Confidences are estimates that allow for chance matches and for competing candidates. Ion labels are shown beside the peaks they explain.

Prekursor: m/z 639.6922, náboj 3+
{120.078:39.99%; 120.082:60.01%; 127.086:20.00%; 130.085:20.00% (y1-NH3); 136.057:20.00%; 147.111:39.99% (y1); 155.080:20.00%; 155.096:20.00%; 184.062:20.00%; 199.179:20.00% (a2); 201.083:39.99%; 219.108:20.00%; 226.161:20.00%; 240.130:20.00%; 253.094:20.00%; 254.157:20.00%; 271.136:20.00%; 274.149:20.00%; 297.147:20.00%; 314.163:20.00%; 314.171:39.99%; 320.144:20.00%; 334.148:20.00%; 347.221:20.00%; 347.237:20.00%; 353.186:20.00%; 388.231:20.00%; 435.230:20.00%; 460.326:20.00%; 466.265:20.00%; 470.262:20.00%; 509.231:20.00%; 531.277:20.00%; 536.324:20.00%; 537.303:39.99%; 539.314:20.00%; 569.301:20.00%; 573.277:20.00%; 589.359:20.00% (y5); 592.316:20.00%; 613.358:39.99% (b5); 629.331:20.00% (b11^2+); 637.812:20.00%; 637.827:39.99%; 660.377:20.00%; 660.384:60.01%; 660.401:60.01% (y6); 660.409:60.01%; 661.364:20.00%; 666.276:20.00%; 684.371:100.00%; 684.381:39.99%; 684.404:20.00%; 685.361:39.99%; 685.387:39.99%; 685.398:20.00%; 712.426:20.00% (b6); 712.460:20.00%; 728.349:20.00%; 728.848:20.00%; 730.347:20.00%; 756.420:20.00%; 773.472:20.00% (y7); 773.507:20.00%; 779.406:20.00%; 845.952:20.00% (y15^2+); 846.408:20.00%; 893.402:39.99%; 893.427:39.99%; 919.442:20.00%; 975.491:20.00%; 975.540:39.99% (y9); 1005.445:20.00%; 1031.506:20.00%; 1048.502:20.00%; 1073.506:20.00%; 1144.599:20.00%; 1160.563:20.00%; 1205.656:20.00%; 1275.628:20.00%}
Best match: LLKEEVTESDIAEIISK - 0.99
Mods: none | Intensity explained: 15% | Backbone bonds with an ion: 8 of 16 | Protein match: Clp R domain-containing protein (CHLRE_02g090850v5, A0A2K3E193) | Residues: 631-647 | Organism: Chlamydomonas reinhardtii

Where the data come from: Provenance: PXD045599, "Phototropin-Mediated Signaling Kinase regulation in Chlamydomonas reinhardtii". Sample from Chlamydomonas reinhardtii. Cleaved with trypsin. For these measurements the instrument was TripleTOF 5600.